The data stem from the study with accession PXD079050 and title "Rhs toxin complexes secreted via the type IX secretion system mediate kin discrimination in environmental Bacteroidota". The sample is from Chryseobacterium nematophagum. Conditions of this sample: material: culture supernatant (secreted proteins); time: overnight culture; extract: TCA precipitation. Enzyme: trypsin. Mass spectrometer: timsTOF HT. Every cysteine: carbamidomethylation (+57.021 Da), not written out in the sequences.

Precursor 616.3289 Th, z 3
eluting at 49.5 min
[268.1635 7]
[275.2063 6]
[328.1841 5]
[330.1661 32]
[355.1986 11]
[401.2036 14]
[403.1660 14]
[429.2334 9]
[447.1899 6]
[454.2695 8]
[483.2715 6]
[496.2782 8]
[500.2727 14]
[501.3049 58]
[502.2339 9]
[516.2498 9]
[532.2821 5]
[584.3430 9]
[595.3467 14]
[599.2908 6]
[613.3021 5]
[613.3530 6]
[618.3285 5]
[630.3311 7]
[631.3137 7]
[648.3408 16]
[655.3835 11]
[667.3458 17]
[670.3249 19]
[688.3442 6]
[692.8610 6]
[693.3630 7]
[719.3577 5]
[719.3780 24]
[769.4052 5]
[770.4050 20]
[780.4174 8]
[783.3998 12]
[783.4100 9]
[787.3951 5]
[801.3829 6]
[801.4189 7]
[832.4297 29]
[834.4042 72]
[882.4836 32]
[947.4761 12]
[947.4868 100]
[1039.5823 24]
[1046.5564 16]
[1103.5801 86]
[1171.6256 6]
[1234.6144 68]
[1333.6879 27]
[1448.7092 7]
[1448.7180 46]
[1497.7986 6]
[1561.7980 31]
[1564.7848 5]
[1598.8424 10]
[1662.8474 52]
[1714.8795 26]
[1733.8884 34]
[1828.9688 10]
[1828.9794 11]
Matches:
  IATLDVMGVLDAM(ox)PEKK (confidence 99%)
Molecular formula: C80H139N19O26S2; Calculated monoisotopic mass: 1845.9580 Da; Precursor mass error: +3.7 ppm; Intensity explained: 74%; Bond coverage: 14 of 16; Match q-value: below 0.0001; Protein: OmpH family outer membrane protein (D1631_04805, A0A3M7LE65); Residues: 25-41; Species: Chryseobacterium nematophagum; Precursor neutral mass: 1845.965 Da; Residues the ladder does not order: P14-E15
Peak annotations:
- b3-18, 268.1635
- y2, 275.2063
- internal TLD, 330.1661
- internal PEK, 355.1986
- internal ATLD, 401.2036
- internal DVMG, 403.1660
- internal TLDV, 429.2334
- internal LDAM(ox), 447.1899
- b5-18, 496.2782
- y4, 501.3049
- internal M(ox)PEK, 502.2339
- y5-64, 584.3430
- b6-18, 595.3467
- b6, 613.3530
- y5-18, 630.3311
- y5-17, 631.3137
- y5, 648.3408
- y12^2, 667.3458
- y6, 719.3780
- y7-64, 770.4050
- b8-18, 783.4100
- b8, 801.4189
- y7, 834.4042
- b9-18, 882.4836
- y8, 947.4868
- y10-64, 1039.5823
- y9, 1046.5564
- y10, 1103.5801
- y11, 1234.6144
- y12, 1333.6879
- y13, 1448.7092
- y14-64, 1497.7986
- y14, 1561.7980
- y15-64, 1598.8424
- y15, 1662.8474
- y16, 1733.8884